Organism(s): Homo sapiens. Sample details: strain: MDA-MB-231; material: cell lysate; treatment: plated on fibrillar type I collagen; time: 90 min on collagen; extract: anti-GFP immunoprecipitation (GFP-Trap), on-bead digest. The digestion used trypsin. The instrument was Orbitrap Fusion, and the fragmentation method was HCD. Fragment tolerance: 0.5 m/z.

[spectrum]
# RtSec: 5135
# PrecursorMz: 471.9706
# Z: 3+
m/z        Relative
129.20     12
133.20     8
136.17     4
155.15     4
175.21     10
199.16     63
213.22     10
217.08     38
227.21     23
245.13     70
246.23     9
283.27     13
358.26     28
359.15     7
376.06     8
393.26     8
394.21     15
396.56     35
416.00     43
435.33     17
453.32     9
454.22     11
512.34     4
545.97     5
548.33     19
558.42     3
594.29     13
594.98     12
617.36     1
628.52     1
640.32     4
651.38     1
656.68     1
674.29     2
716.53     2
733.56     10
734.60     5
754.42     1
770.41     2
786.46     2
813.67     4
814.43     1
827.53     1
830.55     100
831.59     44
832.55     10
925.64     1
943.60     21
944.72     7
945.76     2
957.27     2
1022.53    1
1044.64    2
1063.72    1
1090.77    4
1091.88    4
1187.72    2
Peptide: IIPFLPGKILFR
How sure: 99%
Competing matches: none found
Modified residues: none
Formula: C72H116N16O13
Backbone bonds with an ion: 8 of 11
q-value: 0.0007
Precursor neutral mass: 1412.890 Da
Peak assignments:
- y1, 175.21
- y3, 435.33
- y4, 548.33
- y6, 733.56
- y6+++, 245.13
- y7, 830.55
- y7++, 416.00
- y8, 943.60
- y9, 1090.77
- y9++, 545.97
- y10, 1187.72
- y10++, 594.29
- y10+++, 396.56
- b2, 227.21
- b4-H2O, 453.32
- a2, 199.16
- y6 iso1, 734.60
- y7 iso1, 831.59
- y8 iso1, 944.72